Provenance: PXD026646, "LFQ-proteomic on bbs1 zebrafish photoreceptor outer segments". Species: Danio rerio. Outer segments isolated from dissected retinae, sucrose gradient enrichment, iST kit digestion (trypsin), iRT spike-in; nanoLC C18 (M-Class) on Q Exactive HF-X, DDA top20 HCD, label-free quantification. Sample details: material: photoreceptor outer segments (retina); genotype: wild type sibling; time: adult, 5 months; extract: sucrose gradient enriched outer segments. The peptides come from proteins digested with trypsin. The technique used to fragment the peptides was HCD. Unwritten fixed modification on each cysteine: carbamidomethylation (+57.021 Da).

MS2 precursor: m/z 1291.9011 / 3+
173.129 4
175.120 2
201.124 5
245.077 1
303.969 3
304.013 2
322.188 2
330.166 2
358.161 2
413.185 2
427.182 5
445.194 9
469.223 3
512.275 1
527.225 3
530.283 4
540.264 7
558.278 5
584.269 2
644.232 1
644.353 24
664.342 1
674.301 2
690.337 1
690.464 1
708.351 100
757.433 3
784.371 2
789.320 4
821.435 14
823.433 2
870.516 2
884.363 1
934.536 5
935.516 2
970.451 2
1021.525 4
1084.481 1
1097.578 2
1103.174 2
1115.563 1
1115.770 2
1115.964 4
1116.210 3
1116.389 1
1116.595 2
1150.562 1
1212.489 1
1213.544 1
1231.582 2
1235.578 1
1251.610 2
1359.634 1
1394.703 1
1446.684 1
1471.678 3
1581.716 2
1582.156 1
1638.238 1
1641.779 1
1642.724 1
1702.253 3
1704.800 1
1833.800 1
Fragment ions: 175.120 y1 +R, 322.188 y2 +F, 469.223 y3 +M(ox), 540.264 y4 +A, 708.351 y6 +PA, 821.435 y7 +I, 934.536 y8 +L, 1097.578 y9 +Y, 1359.634 y11 +DM(ox), 1446.684 y12 +S, 1704.800 y15 +GSN, 1833.800 y16 +E, 201.124 b2 +SI, 330.166 b3 +E, 445.194 b4 +D, 558.278 b5 +L, 784.371 b7 +PE, 970.451 b8 +W, 1084.481 b9 +N, 1231.582 b10 +F, 644.353 y6-CH4SO, 757.433 y7-CH4SO, 870.516 y8-CH4SO, 427.182 b4-H2O, 1213.544 b10-H2O, 173.129 a2, 530.283 a5, 245.077 int. ED, 358.161 int. IED, 413.185 int. PEW, 527.225 int. PEWN, 789.320 int. PEWNFD
Top hit: SIEDLPEWNFDGSSTYQAEGSNSDM(ox)YLIPAAM(ox)FR, 99%
Theoretical neutral mass: 3872.6822 Da
Precursor error: -0.2 ppm
Intensity explained: 79%
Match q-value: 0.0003
Source protein: Glutamine synthetase (glula, Q7T2P7)
Stretches of unproven order: S1-I2, P6-E7, D11-A18, G20-N22, D24-M25, P29-A30